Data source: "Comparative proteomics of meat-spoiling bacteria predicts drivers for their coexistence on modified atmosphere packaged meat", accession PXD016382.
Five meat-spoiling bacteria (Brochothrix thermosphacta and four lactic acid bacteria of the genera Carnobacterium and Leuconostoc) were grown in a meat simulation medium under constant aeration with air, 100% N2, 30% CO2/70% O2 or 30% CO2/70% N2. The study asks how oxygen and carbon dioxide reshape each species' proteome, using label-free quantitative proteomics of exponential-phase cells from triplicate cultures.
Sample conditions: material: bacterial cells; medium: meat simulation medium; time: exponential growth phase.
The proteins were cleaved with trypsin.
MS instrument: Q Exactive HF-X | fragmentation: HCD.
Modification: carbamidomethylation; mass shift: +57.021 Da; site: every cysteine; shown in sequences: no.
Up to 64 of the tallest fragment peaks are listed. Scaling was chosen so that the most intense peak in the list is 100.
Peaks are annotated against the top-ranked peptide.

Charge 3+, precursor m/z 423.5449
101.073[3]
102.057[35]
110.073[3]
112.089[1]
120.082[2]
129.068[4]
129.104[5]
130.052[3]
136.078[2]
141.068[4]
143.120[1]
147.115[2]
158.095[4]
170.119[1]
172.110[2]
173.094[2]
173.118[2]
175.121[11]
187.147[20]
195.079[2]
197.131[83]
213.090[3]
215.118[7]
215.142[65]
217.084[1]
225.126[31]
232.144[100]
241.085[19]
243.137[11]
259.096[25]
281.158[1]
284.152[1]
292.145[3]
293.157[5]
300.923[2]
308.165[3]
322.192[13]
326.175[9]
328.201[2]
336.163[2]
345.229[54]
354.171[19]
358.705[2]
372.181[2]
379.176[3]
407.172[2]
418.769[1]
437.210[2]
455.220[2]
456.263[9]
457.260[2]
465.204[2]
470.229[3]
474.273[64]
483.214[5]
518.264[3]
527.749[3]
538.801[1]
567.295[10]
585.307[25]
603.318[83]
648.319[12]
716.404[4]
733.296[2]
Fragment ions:
Imm-H	110.073
Imm-R-NH3	112.089
Imm-F	120.082
y1-NH3	158.095
y1	175.121
a2	187.147
b2-H2O	197.131
b2	215.142
GPH internal	292.145
y2	322.192
DGPH internal	407.172
y9++	470.229
y10++	527.749
y6	648.319
Interpretation: TLDGPHPGGDFR, high, 99%
Molecular formula: C55H81N17O18; Calculated mass: 1267.5945 Da; Neutral mass: 1267.613 Da; Termini: one end was not made by the enzyme